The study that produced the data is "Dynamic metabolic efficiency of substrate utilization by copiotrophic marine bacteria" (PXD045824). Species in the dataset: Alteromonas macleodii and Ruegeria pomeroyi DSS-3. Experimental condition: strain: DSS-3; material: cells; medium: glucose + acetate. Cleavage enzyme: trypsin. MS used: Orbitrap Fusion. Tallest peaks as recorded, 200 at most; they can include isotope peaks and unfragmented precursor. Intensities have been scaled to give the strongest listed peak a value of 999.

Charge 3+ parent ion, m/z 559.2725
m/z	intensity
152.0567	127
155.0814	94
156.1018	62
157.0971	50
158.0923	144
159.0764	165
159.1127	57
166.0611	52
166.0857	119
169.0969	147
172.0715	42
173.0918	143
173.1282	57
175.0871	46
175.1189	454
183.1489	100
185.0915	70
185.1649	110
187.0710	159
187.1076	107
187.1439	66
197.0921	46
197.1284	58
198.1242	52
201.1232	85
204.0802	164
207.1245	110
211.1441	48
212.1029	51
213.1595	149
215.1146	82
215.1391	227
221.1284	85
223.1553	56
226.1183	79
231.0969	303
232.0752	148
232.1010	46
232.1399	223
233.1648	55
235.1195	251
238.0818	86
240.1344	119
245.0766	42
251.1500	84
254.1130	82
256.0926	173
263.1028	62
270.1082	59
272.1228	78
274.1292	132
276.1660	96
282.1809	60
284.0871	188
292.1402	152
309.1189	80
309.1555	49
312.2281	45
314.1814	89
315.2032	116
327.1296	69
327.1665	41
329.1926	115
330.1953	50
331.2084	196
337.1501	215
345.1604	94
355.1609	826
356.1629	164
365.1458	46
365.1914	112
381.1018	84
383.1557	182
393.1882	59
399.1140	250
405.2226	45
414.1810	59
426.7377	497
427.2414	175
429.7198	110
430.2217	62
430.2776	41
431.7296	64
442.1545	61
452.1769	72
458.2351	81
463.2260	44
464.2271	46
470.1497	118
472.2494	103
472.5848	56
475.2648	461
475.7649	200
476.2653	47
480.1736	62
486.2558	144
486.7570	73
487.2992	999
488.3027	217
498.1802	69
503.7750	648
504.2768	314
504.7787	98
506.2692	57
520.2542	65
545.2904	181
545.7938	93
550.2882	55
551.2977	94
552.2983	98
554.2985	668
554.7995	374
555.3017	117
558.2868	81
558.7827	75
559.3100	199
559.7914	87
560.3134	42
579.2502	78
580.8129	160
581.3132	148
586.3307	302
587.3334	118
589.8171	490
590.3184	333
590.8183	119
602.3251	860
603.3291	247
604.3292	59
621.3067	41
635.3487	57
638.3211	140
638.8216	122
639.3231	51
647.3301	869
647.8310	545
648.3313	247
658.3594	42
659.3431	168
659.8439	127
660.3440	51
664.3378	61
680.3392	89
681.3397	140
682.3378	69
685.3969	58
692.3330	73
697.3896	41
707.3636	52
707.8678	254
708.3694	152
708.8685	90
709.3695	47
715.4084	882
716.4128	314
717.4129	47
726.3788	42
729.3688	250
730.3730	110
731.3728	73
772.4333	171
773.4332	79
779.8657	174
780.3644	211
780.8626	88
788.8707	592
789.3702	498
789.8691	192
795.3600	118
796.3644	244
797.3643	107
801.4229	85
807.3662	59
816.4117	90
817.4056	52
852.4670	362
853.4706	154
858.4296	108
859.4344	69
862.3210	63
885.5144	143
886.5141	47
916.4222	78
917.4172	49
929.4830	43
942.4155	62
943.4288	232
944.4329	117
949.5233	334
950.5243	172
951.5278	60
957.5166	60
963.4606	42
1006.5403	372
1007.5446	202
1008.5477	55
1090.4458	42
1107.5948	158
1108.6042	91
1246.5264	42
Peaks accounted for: 175.1189 y1 +R, 232.1399 y2 +G, 331.2084 y3 +V, 430.2776 y4 +V, 487.2992 y5 +G, 602.3251 y6 +D, 715.4084 y7 +L, 852.4670 y8 +H, 426.7377 y8²⁺, 949.5233 y9 +P, 475.2648 y9²⁺, 1006.5403 y10 +G, 503.7750 y10²⁺, 1107.5948 y11 +T, 554.2985 y11²⁺, 589.8171 y12²⁺ +A, 647.3301 y13²⁺ +D, 788.8707 y16²⁺ +N(-nh3)GE, 197.0921 b2 +VN(-nh3), 254.1130 b3 +G, 383.1557 b4 +E, 498.1802 b5 +D, 1246.5264 b13, 158.0923 y1-NH3, 215.1146 y2-NH3, 314.1814 y3-NH3, 545.2904 y11-H2O²⁺, 580.8129 y12-H2O²⁺, 638.3211 y13-H2O²⁺, 779.8657 y16-H2O²⁺, 780.3644 y16-NH3²⁺, 365.1458 b4-H2O, 480.1736 b5-H2O, 169.0969 a2, 226.1183 a3, 355.1609 a4, 155.0814 internal GP, 157.0971 internal GV, 159.0764 internal TG, 173.0918 internal AT, 187.0710 internal GE, 207.1245 internal PH-CO, 223.1553 internal HL-CO, 235.1195 internal PH, 245.0766 internal ED, 251.1500 internal HL, 272.1228 internal DGV, 284.0871 internal N(-nh3)GE, 292.1402 internal GPH, 327.1665 internal ATGP, 393.1882 internal TGPH, 399.1140 internal N(-nh3)GED, 405.2226 internal GPHL, 463.2260 internal PHLD, 520.2542 internal PHLDG, 356.1629 a4 isotope, 427.2414 y8²⁺ isotope, 475.7649 y9²⁺ isotope, 476.2653 y9²⁺ 2nd isotope, 488.3027 y5 isotope, 504.2768 y10²⁺ isotope, 504.7787 y10²⁺ 2nd isotope, 545.7938 y11-H2O²⁺ isotope, 554.7995 y11²⁺ isotope, 555.3017 y11²⁺ 2nd isotope, 581.3132 y12-H2O²⁺ isotope, 590.3184 y12²⁺ isotope, 590.8183 y12²⁺ 2nd isotope, 603.3291 y6 isotope, 604.3292 y6 2nd isotope, 638.8216 y13-H2O²⁺ isotope, 639.3231 y13-H2O²⁺ 2nd isotope, 647.8310 y13²⁺ isotope, 648.3313 y13²⁺ 2nd isotope, 716.4128 y7 isotope, 717.4129 y7 2nd isotope, 780.8626 y16-NH3²⁺ isotope, 789.3702 y16²⁺ isotope, 789.8691 y16²⁺ 2nd isotope, 853.4706 y8 isotope, 950.5243 y9 isotope, 951.5278 y9 2nd isotope, 1007.5446 y10 isotope, 1008.5477 y10 2nd isotope, 1108.6042 y11 isotope
Candidate: VN(-nh3)GEDATGPHLDGVVGR - leaning